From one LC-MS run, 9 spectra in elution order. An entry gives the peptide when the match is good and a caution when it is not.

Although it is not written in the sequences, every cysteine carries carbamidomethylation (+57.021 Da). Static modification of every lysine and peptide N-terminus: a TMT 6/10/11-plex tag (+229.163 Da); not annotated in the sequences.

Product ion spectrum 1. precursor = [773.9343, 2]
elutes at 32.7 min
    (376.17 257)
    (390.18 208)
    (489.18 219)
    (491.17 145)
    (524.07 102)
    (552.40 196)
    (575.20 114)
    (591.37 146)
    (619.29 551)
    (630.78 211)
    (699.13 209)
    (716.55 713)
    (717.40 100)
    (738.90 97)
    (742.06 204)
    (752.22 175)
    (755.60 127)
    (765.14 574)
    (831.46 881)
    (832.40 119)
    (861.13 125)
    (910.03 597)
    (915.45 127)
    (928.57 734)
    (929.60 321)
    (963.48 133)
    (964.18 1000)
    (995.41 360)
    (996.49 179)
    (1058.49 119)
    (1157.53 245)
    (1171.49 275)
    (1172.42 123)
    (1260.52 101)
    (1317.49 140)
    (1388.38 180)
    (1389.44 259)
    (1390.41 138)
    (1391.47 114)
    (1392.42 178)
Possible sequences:
1) CTQPDQVIK, high, 99%
Modifications: only the fixed ones
Cleavage: one end was not made by the enzyme
Annotated peaks: 831.46 [y5]; 928.57 [y6]; 716.55 [y4]; 765.14 [p-H2O 2+]; 619.29 [b3]; 929.60 [y6 isotope]; 1171.49 [b8]; 376.17 [y1]; 1157.53 [y8]; 489.18 [y2]; 390.18 [b1]; 591.37 [a3]; 491.17 [b2]; 1172.42 [b8 isotope]; 832.40 [y5 isotope]; 1058.49 [b7]; 717.40 [y4 isotope]

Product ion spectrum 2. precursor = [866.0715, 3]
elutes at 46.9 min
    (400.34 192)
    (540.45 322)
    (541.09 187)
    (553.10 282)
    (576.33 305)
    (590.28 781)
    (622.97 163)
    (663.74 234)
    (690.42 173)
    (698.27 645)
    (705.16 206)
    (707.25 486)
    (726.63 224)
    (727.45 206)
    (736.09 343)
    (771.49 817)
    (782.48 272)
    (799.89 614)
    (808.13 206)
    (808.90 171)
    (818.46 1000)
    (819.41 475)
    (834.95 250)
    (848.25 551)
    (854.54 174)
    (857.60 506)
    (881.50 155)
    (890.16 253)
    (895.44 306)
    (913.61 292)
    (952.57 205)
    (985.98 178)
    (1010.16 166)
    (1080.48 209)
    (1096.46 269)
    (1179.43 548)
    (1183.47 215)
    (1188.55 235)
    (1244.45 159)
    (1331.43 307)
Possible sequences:
1) MSLQEPSQGGPASSSNSLDM(+15.99)NGR isolated at M+1, fairly high, 85%
Modifications: oxidation on M20
Annotated peaks: 818.46 [b5]; 707.25 [b12 2+]; 819.41 [b5 isotope]; 1096.46 [y10]; 1183.47 [y11]; 808.13 [y7]; 705.16 [y14 2+]; 622.97 [b10 2+]; 1244.45 [b10]

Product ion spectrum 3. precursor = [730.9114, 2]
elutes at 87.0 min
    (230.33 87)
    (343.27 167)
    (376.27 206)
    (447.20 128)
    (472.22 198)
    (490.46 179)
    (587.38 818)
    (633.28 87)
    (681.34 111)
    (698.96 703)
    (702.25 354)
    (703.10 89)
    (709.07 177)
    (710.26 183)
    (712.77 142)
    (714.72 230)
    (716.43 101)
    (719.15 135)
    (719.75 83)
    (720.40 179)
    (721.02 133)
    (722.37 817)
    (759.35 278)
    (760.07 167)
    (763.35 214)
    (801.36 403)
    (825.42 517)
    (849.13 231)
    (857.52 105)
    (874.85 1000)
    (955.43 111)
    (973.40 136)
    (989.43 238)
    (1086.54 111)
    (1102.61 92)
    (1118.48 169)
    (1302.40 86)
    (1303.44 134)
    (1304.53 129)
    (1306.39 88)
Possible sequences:
1) IEN(+0.98)DVATILSR, high, 99%
Modifications: deamidation on N3
Annotated peaks: 587.38 [b3]; 801.36 [b5]; 702.25 [b4]; 759.35 [y7]; 989.43 [y9]; 472.22 [b2]; 1118.48 [y10]; 343.27 [b1]; 973.40 [b7]; 955.43 [b7-H2O]; 1086.54 [b8]; 703.10 [b4 isotope]

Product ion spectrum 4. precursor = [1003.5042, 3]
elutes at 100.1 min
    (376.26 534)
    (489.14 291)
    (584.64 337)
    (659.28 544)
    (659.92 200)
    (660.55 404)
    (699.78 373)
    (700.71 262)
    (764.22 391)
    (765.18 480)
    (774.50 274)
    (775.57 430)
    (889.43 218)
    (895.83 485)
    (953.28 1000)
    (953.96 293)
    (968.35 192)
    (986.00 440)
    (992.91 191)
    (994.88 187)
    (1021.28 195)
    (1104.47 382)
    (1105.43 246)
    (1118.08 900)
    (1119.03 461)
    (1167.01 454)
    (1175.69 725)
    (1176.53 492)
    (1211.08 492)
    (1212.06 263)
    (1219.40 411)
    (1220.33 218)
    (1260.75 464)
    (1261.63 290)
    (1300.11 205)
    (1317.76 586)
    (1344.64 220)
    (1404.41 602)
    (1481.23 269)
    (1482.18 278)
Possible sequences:
1) SIVNNGHSFNVEFDDSQDN(+0.98)AVLK, high, 98%
Modifications: deamidation on N19
Annotated peaks: 953.28 [b15 2+]; 1118.08 [b18 2+]; 1175.69 [b19 2+]; 659.28 [y4]; 376.26 [y1]; 1211.08 [b20 2+]; 895.83 [b14 2+]; 1260.75 [b21 2+]; 986.00 [y15 2+]; 1219.40 [y9]; 764.22 [b12 2+]; 1104.47 [y8]; 699.78 [b11 2+]; 489.14 [y2]; 774.50 [y5]; 1105.43 [y8 isotope]; 889.43 [y6]; 1220.33 [y9 isotope]; 1021.28 [b8-NH3]

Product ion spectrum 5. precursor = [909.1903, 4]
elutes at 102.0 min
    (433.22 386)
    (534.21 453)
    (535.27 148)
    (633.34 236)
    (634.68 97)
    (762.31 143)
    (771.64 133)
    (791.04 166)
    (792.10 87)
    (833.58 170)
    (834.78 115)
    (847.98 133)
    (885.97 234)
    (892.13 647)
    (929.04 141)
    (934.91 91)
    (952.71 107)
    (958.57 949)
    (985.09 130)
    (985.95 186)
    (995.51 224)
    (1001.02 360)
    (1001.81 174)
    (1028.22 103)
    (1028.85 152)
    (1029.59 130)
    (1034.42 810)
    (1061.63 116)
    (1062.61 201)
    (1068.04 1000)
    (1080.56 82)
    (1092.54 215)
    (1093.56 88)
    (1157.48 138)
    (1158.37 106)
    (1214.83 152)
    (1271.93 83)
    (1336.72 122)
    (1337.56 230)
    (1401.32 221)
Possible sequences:
1) CTAGEILSHPWVSDDASQENNMQAEVTGK isolated at M+1, medium, 80%
2) CTAGEILSHPWVSDDASQENNMQ(+0.98)AEVTGK, very low, 5%
Annotated peaks (best match): 892.13 [b14 2+]; 534.21 [y3 or a3]; 433.22 [y2]; 633.34 [y4]; 1092.54 [y8]; 791.04 [b12 2+]; 1028.85 [b17 2+]; 762.31 [y5]; 1157.48 [b19 2+]; 985.09 [b16 2+]; 1336.72 [b22 2+]; 1061.63 [b8]; 1093.56 [y8 isotope]

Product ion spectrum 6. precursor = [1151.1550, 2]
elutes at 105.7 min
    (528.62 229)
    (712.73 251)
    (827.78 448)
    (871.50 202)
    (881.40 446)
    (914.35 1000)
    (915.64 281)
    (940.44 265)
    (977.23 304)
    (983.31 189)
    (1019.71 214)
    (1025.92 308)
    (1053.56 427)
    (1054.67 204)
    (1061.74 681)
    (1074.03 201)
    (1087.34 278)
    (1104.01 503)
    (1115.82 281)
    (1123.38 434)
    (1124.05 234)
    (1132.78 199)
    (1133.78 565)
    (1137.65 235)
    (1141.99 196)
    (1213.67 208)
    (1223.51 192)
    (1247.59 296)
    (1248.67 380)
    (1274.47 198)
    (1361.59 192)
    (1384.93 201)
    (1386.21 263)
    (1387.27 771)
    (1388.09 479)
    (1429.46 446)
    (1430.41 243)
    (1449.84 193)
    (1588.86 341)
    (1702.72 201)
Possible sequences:
1) ALNALNNLSVNVENQTK isolated at M+1, low, 45%
Annotated peaks: 1061.74 [y7]; 1053.56 [b8]; 1588.86 [y12]; 1247.59 [y9]; 940.44 [b7]; 1054.67 [b8 isotope]

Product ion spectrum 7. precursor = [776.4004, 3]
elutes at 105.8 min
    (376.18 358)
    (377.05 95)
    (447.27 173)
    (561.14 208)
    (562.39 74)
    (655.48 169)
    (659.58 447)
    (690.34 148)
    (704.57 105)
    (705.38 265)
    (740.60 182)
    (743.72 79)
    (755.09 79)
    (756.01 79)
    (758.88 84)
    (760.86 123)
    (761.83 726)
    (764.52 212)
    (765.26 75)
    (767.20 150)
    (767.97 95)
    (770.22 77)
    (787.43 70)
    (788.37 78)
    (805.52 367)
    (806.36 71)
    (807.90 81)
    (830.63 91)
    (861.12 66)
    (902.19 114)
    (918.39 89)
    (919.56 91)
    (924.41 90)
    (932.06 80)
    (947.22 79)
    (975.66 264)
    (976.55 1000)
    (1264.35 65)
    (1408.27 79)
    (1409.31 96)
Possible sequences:
1) AAIYGEEWCVIDENAK isolated at M+1, fairly high, 90%
Modifications: only the fixed ones
Annotated peaks: 761.83 [b11 2+]; 805.52 [y5]; 376.18 [y1]; 705.38 [b5]; 975.66 [b15 2+]; 447.27 [y2]; 655.48 [b9 2+]; 690.34 [y4]; 704.57 [b10 2+]; 377.05 [y1 isotope]; 918.39 [y6]; 788.37 [y5-NH3]; 770.22 [p-H2O 3+]; 787.43 [y5-H2O]

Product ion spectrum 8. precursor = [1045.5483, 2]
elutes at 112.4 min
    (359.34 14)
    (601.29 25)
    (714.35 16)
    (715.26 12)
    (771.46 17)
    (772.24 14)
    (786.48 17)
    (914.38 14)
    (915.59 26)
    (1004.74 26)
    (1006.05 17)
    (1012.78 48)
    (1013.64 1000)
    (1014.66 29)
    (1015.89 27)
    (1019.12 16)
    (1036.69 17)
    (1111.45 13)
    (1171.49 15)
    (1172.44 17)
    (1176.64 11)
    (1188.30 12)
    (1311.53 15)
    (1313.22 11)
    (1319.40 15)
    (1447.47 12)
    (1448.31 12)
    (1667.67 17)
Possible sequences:
1) EIEIAEQEM(+15.99)PALMALR isolated at M+1, medium, 80%
Annotated peaks: 601.29 [b3]; 771.46 [y7]

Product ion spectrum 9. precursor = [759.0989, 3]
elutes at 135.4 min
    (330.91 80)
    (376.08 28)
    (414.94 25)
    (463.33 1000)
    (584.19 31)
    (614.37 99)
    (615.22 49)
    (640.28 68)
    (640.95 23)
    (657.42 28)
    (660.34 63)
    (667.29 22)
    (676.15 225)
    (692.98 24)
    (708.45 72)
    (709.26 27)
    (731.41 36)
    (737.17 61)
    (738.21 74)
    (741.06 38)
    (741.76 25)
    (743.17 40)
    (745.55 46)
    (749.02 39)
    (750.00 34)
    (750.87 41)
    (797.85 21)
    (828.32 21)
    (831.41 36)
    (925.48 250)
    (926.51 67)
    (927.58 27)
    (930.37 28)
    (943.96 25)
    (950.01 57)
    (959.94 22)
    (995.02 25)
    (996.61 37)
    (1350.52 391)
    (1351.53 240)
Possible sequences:
1) VTLAPPWN(+0.98)GLAPPAPPPPPR, medium, 75%
Annotated peaks: 463.33 [y9 2+]; 925.48 [y9]; 676.15 [b11 2+]; 614.37 [b4]; 640.28 [b10 2+]; 926.51 [y9 isotope]; 660.34 [y6]; 615.22 [b4 isotope]; 996.61 [y10]; 731.41 [y7]; 831.41 [y16 2+]; 828.32 [y8]

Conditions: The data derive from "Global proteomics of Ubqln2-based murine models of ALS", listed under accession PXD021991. Species listed for the study: Homo sapiens and Mus musculus. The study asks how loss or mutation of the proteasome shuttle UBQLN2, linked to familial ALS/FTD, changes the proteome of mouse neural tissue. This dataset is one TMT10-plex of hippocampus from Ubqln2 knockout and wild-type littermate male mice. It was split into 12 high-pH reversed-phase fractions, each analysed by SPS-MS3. Experimental condition: material: hippocampus; tmt channels: Ubqln2 knockout and wild type littermates mixed; method: TMT10-plex SPS-MS3, Orbitrap Fusion; fraction: 2. The peptides result from digestion with trypsin. Spectra were acquired by CID fragmentation. Expect fragment mass errors of up to 0.5 m/z.